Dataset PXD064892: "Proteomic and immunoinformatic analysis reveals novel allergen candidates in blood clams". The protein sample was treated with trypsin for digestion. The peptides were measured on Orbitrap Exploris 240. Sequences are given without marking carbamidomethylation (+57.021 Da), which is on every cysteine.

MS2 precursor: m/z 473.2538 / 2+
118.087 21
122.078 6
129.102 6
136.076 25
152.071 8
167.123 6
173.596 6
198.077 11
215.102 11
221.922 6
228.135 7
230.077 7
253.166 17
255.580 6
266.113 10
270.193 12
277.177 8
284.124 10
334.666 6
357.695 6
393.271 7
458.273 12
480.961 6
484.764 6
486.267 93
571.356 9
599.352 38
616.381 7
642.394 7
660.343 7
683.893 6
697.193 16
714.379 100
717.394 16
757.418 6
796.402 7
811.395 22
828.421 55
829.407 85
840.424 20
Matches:
- LRSEIDNV (98%)
Modified residues: none
Formula: C39H68N12O15
Theoretical neutral mass: 944.4927 Da
Mass error: +0.4 ppm
Matched intensity: 56%
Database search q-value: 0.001
Measured neutral mass: 944.493 Da
Cleavage: one end was not made by the enzyme
Stretches of unproven order: L1-R2, S3-E4
Ions assigned: 118.087 y1 | 215.102 y2-NH3 | 230.077 int(DN) | 253.166 b2-NH3 | 270.193 b2 | 357.695 b6^2 | 458.273 a4 | 486.267 b4 | 571.356 a5 | 599.352 b5 | 714.379 b6 | 811.395 b7-NH3 | 828.421 b7